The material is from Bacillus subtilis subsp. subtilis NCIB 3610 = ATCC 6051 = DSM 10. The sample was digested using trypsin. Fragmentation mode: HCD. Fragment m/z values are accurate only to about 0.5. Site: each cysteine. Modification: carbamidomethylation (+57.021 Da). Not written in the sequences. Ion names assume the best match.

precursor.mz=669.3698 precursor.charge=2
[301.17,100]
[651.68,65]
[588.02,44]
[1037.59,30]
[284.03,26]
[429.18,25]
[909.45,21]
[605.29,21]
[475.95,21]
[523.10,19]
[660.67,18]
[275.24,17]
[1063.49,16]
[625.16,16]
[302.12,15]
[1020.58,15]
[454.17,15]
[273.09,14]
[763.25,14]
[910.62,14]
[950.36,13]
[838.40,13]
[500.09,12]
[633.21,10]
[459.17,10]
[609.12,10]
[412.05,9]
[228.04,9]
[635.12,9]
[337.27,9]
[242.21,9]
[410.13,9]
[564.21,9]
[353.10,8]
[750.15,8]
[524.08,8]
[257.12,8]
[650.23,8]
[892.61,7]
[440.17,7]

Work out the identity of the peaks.
y2 +KK = 275.24, y4 +AL = 459.17, y7 +HIE = 838.40, y8 +A = 909.45, y9 +Q = 1037.59, b2 +YH = 301.17, b3 +Q = 429.18, b4 +A = 500.09, b6 +HI = 750.15, b7^2+ +E = 440.17, b8 +A = 950.36, b9 +L = 1063.49, y2-H2O = 257.12, y8-NH3 = 892.61, y9-NH3 = 1020.58, b3-NH3 = 412.05, a2 = 273.09, y10^2+ or y5 = 588.02, y8 M+1 = 910.62

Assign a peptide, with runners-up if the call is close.
YHQAHIEALKK 0.99